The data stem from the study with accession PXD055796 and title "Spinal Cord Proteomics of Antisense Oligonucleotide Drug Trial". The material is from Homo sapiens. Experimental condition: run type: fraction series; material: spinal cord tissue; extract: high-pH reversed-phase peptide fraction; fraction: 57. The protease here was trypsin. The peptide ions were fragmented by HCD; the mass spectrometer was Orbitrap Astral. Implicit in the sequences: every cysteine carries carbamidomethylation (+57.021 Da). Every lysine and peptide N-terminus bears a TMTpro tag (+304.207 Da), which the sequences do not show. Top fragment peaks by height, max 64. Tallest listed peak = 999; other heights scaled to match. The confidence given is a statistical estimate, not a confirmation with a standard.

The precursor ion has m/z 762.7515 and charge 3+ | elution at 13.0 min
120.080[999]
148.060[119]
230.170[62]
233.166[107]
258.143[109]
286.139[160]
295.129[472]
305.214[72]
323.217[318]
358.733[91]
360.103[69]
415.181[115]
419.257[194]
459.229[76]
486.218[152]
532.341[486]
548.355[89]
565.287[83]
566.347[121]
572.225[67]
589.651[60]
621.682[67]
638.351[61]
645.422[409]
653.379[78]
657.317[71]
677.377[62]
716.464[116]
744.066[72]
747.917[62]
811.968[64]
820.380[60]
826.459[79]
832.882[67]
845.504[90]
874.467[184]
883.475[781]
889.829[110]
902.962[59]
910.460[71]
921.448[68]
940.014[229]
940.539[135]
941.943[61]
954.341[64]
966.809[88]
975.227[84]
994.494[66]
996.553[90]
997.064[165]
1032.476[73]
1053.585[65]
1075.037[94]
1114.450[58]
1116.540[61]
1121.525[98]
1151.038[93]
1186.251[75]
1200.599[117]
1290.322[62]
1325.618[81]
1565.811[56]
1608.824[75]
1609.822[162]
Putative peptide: NLLAEEKDEDLLFE
Conf.: 99%
Modifications: only the fixed ones
Elemental formula: C90[13C]14H166N18[15N]4O34
Calculated mass: 2285.2288 Da
Intensity explained: 50%
Bonds covered: 9 of 13
Protein's organism: Homo sapiens
Termini: one end was not made by the enzyme
Residues the ladder does not order: E6-D10
Matched peaks: 120.080 [Imm-F], 148.060 [y1], 295.129 [y2], 305.214 [intact tag], 360.103 [DED internal], 419.257 [b1], 532.341 [b2], 645.422 [b3], 677.377 [EKD internal], 716.464 [b4], 845.504 [b5], 874.467 [b10-18^2+], 883.475 [b10^2+], 940.014 [b11^2+], 996.553 [b12^2+]